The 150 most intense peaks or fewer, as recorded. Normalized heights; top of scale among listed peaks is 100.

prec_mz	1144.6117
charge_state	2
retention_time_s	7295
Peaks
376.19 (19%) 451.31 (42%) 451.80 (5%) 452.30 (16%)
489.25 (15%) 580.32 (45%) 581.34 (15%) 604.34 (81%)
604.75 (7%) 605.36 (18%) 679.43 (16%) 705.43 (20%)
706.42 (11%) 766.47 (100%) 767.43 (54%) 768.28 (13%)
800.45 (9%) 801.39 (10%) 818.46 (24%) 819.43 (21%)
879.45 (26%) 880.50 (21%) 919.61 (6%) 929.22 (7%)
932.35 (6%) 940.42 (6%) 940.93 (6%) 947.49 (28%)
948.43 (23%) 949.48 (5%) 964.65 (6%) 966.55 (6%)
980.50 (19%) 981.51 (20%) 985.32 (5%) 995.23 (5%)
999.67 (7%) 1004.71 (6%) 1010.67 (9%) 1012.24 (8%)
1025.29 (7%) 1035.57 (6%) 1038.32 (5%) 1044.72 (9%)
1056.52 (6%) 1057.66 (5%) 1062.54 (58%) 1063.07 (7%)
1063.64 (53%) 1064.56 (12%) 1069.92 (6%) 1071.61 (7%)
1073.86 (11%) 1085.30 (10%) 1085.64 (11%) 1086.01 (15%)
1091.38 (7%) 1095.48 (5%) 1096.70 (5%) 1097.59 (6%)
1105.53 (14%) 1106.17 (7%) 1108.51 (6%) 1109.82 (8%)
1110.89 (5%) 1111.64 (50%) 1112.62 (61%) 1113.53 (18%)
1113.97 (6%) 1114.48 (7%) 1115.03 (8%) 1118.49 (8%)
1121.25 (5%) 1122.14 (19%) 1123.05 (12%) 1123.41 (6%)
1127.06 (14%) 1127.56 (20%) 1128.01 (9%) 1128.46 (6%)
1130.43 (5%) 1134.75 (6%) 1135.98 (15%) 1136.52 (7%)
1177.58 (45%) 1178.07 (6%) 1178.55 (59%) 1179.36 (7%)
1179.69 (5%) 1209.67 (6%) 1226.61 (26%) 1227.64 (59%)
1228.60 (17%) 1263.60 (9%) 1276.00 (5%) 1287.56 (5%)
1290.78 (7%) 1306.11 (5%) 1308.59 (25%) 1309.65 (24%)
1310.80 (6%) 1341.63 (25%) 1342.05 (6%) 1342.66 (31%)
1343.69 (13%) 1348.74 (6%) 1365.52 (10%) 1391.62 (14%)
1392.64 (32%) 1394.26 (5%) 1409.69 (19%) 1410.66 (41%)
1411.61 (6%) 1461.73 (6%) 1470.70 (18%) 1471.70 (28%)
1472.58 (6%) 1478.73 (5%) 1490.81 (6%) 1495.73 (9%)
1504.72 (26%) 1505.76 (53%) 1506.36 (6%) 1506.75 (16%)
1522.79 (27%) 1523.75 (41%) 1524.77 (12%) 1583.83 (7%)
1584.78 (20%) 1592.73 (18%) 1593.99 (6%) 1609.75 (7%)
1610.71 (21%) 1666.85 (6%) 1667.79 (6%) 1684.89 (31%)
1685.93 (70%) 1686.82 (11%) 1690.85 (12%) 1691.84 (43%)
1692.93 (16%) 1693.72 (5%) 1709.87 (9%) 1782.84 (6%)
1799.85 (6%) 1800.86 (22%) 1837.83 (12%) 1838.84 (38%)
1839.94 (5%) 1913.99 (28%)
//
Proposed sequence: (tmtpro)-ALDTLEDDMTISVEK(tmtpro)
Confidence: very strong
Mods: a TMTpro tag on the N-terminus and a TMTpro tag on K15 | Monoisotopic mass: 2287.2114 Da | Backbone bonds with an ion: 14 of 14 | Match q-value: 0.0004 | Protein: Squalene synthase (FDFT1, P37268) | Taxon: Homo sapiens | Residues whose order the peaks leave open: none
Annotation: b1 = 376.19 | y1 = 451.31 | b2 = 489.25 | y2 = 580.32 | y2 isotope = 581.34 | b3 = 604.34 | y3 = 679.43 | b4 = 705.43 | b4 isotope = 706.42 | y4 = 766.47 | y4 isotope = 767.43 | b5-H2O = 800.45 | b5 = 818.46 | y5 = 879.45 | a6 = 919.61 | b6 = 947.49 | y6 = 980.50 | b7 = 1062.54 | y7 = 1111.64 | b8 = 1177.58 | y8-NH3 = 1209.67 | y8 = 1226.61 | b9 = 1308.59 | b9 isotope = 1309.65 | y9 = 1341.63 | b10-H2O = 1391.62 | b10 = 1409.69 | y10 = 1470.70 | b11-H2O = 1504.72 | b11 = 1522.79 | y11 = 1583.83 | b12 = 1609.75 | y12-H2O = 1666.85 | y12 = 1684.89 | b13-H2O = 1690.85 | y13-NH3 = 1782.84 | y13 = 1799.85 | b14 = 1837.83

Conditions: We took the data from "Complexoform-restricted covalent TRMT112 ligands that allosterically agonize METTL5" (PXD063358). The specimen is from Homo sapiens. Sample conditions: strain: Ramos; material: cells; extract: streptavidin enrichment of probe-labelled proteins (protein-directed ABPP); method: TMT multiplex, MS3, Orbitrap; multiplexed conditions: DMSO or competitors FWG-1A, FWG-1B, FWG-2A, FWG-2B (50 µM, 3 h) followed by alkyne probes FWG-3A, FWG-3B, FWG-4A, FWG-4B (10 µM, 1 h); fraction: 05. Cleavage enzyme: trypsin. The spectra were recorded with CID fragmentation. The fragment scans are low resolution (about ±0.5 m/z).